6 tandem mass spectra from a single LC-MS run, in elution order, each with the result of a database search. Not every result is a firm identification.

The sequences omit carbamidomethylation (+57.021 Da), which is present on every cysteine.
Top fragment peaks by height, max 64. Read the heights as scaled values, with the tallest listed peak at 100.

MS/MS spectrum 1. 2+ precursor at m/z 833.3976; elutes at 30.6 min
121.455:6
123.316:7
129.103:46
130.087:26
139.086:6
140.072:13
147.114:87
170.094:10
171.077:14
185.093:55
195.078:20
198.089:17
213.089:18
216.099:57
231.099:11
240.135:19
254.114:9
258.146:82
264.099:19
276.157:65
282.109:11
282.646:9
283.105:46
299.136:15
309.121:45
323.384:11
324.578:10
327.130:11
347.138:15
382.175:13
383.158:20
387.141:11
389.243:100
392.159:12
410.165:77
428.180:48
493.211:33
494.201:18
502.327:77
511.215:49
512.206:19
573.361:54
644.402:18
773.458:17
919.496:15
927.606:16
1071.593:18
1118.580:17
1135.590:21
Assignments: 147.11 = y1+, 276.16 = y2+, 389.24 = y3+, 502.33 = y4+, 573.36 = y5+, 644.40 = y6+, 231.10 = b2+, 129.10 = y1-H2O+, 130.09 = y1-NH3+, 258.15 = y2-H2O+, 213.09 = b2-H2O+, 327.13 = b3-H2O+, 428.18 = b4-H2O+, 198.09 = internal TN-H2O, 216.10 = internal TN, 347.14 = internal SQM
ID: ETNTTSQMQ[Deamidated]AALLEK (confidence 0.45); ETNTTSQMQAALLEK picked at isotope +1 (confidence 0.40)
Either deamidation, or the instrument picked a heavier isotope.

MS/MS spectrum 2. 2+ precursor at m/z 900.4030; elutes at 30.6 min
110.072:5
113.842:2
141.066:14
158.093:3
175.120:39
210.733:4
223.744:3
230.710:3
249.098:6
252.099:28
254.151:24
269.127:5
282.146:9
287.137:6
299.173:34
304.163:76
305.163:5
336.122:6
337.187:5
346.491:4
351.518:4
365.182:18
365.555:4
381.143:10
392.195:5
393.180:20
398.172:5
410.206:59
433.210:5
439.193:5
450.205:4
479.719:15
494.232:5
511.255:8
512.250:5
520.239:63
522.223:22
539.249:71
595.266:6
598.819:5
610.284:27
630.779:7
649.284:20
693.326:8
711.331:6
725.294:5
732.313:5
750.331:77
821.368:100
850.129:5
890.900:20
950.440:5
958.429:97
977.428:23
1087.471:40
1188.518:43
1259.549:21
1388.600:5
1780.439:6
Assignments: 175.12 = y1+, 304.16 = y2+, 433.21 = y3+, 520.24 = y4+, 649.28 = y5+, 750.33 = y6+, 821.37 = y7+, 958.43 = y8+, 479.72 = y8++, 1087.47 = y9+, 1188.52 = y10+, 1259.55 = y11+, 1388.60 = y12+, 158.09 = y1-NH3+, 287.14 = y2-NH3+, 439.19 = internal ATEH, 110.07 = imm(H)
ID: [Acetyl]-LQQEATEHATESEER (confidence 0.90)

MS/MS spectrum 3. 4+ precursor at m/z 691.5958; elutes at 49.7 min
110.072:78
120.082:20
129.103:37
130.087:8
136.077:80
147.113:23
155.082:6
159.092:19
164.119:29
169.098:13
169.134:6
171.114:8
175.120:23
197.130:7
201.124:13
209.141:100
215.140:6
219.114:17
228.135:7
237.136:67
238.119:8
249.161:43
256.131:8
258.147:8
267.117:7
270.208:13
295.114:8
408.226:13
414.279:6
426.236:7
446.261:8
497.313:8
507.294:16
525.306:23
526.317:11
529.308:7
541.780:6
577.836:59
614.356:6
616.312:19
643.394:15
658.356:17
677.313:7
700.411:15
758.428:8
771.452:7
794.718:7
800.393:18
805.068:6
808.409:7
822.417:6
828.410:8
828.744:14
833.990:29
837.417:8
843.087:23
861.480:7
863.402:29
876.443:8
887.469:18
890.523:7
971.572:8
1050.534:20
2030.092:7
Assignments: 147.11 = y1+, 643.39 = y5+, 215.14 = y5+++, 758.43 = y6+, 887.47 = y7+, 1050.53 = y8+, 507.29 = b4+, 129.10 = y1-H2O+, 130.09 = y1-NH3+, 110.07 = imm(H), 120.08 = imm(F), 136.08 = imm(Y)
ID: HKIQAKYLDQMEDLYEDFHIVK (confidence 0.90)

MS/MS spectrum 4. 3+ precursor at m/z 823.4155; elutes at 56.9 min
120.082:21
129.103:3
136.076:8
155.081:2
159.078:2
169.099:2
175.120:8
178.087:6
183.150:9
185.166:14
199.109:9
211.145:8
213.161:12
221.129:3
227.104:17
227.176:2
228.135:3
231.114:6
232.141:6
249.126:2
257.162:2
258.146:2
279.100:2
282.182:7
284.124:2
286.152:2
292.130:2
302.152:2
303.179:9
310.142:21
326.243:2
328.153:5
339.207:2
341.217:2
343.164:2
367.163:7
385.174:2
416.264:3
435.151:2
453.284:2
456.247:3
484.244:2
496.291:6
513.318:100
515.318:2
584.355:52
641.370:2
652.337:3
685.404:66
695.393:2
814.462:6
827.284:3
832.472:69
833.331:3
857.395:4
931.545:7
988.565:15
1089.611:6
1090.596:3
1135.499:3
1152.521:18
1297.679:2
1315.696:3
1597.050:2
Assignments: 175.12 = y1+, 232.14 = y2+, 303.18 = y3+, 416.26 = y4+, 513.32 = y5+, 257.16 = y5++, 584.36 = y6+, 685.40 = y7+, 832.47 = y8+, 931.55 = y9+, 988.57 = y10+, 1089.61 = y11+, 1315.70 = y13+, 286.15 = y3-NH3+, 496.29 = y5-NH3+, 814.46 = y8-H2O+, 159.08 = internal TG, 169.10 = internal AP, 183.15 = internal PL-CO, 199.11 = internal PE-CO, 211.15 = internal PL, 221.13 = internal FT-CO, 227.10 = internal PE, 227.18 = internal LL, 228.14 = internal LN, 231.11 = internal FT-H2O, 249.13 = internal FT, 258.15 = internal TGV, 279.10 = internal YD, 282.18 = internal APL, 310.14 = internal PET-H2O, 328.15 = internal PET, 339.21 = internal PLAG, 343.16 = internal LND, 385.17 = internal PETG, 456.25 = internal LLND, 484.24 = internal PETGV, 120.08 = imm(F), 136.08 = imm(Y)
ID: [Carbamyl]-VLLNDGGYYDPETGVFTAPLAGR (confidence 0.99)

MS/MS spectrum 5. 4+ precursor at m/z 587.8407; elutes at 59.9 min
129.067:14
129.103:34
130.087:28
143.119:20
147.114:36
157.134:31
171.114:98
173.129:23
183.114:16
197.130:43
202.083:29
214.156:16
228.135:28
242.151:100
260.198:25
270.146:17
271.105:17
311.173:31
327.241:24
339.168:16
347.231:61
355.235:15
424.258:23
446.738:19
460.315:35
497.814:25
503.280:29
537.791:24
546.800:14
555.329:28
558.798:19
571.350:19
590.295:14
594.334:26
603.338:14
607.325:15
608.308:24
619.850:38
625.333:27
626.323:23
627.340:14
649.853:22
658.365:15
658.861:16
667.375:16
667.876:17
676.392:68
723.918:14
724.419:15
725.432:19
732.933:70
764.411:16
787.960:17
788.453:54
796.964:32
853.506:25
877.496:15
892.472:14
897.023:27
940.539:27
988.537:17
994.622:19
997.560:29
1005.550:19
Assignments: 147.11 = y1+, 260.20 = y2+, 347.23 = y3+, 460.32 = y4+, 725.43 = y6+, 994.62 = y8+, 497.81 = y8++, 555.33 = y9++, 619.85 = y10++, 676.39 = y11++, 732.93 = y12++, 796.96 = y13++, 853.51 = y14++, 897.02 = y15++, 940.54 = y16++, 171.11 = b2+, 242.15 = b3+, 355.24 = b4+, 129.10 = y1-H2O+, 130.09 = y1-NH3+, 571.35 = y5-NH3+, 667.88 = y11-NH3++, 724.42 = y12-NH3++, 787.96 = y13-H2O++, 788.45 = y13-NH3++, 625.33 = b7-H2O+, 626.32 = b7-NH3+, 143.12 = a2+, 214.16 = a3+, 327.24 = a4+, 129.07 = internal GA, 202.08 = internal NS, 228.14 = internal LN
ID: LGALNSSLQLLEDRLHQLSLK (confidence 0.99)

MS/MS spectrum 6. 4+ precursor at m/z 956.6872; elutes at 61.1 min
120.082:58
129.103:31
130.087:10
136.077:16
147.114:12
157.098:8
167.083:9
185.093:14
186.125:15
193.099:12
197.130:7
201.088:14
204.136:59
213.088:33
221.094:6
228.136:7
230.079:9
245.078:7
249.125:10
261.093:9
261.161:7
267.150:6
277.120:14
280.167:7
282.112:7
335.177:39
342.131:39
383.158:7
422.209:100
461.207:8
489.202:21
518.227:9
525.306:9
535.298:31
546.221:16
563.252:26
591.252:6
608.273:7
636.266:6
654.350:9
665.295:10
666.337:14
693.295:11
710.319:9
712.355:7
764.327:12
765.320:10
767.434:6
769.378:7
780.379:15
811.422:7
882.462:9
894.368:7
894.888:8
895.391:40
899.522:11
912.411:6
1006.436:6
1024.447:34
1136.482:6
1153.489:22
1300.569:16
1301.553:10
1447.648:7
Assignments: 147.11 = y1+, 204.14 = y2+, 335.18 = y3+, 422.21 = y4+, 535.30 = y5+, 666.34 = y6+, 780.38 = y7+, 895.39 = y8+, 1024.45 = y9+, 1153.49 = y10+, 1300.57 = y11+, 1447.65 = y12+, 894.89 = y15++, 221.09 = b2+, 563.25 = b5+, 710.32 = b6+, 912.41 = b8+, 129.10 = y1-H2O+, 130.09 = y1-NH3+, 186.13 = y2-H2O+, 1006.44 = y9-H2O+, 1136.48 = y10-NH3+, 546.22 = b5-NH3+, 693.30 = b6-NH3+, 764.33 = b7-NH3+, 193.10 = a2+, 157.10 = internal GV, 167.08 = internal PS-H2O, 185.09 = internal PS, 201.09 = internal AE, 213.09 = internal DP, 228.14 = internal NL, 230.08 = internal DN, 245.08 = internal DE, 249.13 = internal EF-CO, 261.09 = internal ME, 261.16 = internal LF, 277.12 = internal EF, 342.13 = internal PDE, 489.20 = internal MEID, 525.31 = internal PSLGVA, 636.27 = internal PDEFF, 120.08 = imm(F), 136.08 = imm(Y)
ID: GYDNLFAMEIDPSLGVAELPDEFFEEDNMLSMGK (confidence 0.90)

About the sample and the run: The biological source of the sample is Homo sapiens. Digestion was done with trypsin. Fragmentation type: HCD.